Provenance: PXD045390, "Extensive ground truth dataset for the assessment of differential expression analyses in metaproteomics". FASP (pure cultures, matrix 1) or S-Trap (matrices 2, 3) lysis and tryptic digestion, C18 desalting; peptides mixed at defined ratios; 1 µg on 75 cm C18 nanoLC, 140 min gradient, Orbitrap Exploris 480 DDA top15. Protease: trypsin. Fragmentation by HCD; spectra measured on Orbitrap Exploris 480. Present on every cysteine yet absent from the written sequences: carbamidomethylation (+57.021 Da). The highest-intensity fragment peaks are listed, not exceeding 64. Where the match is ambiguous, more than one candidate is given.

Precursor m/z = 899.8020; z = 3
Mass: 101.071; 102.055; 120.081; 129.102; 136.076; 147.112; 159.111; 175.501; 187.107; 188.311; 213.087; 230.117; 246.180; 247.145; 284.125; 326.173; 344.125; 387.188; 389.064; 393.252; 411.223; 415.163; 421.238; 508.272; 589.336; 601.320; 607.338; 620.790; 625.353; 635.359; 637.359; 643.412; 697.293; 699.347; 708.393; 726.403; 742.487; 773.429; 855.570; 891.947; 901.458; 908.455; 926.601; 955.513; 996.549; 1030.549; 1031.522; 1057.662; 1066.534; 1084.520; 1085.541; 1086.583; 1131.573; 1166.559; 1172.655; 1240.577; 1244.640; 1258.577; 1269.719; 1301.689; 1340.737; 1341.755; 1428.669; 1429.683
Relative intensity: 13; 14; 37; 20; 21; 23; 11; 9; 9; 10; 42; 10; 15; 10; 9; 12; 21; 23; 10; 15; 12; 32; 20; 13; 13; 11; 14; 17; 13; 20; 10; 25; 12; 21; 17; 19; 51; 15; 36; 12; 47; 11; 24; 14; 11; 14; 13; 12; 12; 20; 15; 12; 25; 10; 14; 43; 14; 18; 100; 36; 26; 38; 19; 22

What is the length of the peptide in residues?
27 residues in total.

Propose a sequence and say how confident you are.
EPVISVTGDGESSVAPDMAIVNLAVVK, 99%

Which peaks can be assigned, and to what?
[(102.055, "a1"), (129.102, "y1-H2O"), (147.112, "y1"), (159.111, "internal SV-CO"), (187.107, "internal SV"), (213.087, "internal PD"), (246.180, "y2"), (284.125, "internal APD"), (326.173, "b3"), (344.125, "internal PDM"), (415.163, "internal APDM"), (421.238, "b4-H2O"), (508.272, "b5-H2O"), (607.338, "b6-H2O"), (625.353, "b6"), (635.359, "y12++"), (643.412, "y6"), (708.393, "b7-H2O"), (726.403, "b7"), (742.487, "y7"), (855.570, "y8"), (926.601, "y9"), (1057.662, "y10"), (1084.520, "b11"), (1086.583, "y22++"), (1172.655, "y11"), (1240.577, "b13-H2O"), (1258.577, "b13"), (1269.719, "y12"), (1340.737, "y13"), (1428.669, "b15"), (1429.683, "b15 isotope")]